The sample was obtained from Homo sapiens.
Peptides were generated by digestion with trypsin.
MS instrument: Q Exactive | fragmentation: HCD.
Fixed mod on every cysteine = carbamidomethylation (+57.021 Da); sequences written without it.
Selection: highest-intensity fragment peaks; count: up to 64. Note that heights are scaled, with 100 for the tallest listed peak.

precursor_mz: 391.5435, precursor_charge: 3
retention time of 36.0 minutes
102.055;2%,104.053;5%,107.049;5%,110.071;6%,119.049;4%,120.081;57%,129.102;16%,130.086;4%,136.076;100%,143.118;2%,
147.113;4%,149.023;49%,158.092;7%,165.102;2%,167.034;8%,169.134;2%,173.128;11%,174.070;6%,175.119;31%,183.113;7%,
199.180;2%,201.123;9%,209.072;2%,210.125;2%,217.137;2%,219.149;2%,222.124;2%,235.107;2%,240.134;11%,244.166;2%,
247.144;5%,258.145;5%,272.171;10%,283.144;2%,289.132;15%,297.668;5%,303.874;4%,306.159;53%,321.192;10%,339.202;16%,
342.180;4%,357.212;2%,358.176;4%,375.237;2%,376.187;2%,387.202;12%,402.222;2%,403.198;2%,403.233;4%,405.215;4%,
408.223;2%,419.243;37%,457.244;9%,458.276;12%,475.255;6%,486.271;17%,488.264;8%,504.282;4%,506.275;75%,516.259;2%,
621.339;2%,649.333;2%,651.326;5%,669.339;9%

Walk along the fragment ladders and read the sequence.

A precursor at m/z 391.5435 with charge 3+ means a neutral mass of 1171.609 Da.

y series, reading in from the C-terminus, initial value water plus a proton (19.018):
y1 175.119: +156.101 = R
y2 306.159: +131.040 = M
y3 419.243: +113.084 = L/I
y4 506.275: +87.032 = S
y5 669.339: +163.064 = Y
Gap from the last y ion to MH+: 503.28 = a gap that this step does not resolve

Reading from the N-terminal end, the b series starts at a proton (1.007):
b2 258.145: +257.138 = maybe E + K, or R + T; order not shown
b3 357.212: +99.067 = V
b4 504.282: +147.070 = F

Together the steps give (257.138 Da)VFYSLMR, with each open stretch written as its mass. L is written for L/I.

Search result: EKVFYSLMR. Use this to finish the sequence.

EK accounts for the 257.138 gap (calc. 257.138).
Calculated mass 1171.606 Da; observed 1171.609 Da.

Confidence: 0.99
Fragment ions:
175.119	y1
306.159	y2
419.243	y3
210.125	y3^2
506.275	y4
669.339	y5
258.145	b2
357.212	b3
504.282	b4
158.092	y1-17
289.132	y2-17
488.264	y4-18
651.326	y5-18
240.134	b2-18
339.202	b3-18
486.271	b4-18
649.333	b5-18
102.055	a1
173.128	int. SL-28
183.113	int. SL-18
201.123	int. SL
219.149	int. VF-28
247.144	int. VF
375.237	int. KVF
104.053	Imm-M
120.081	Imm-F
136.076	Imm-Y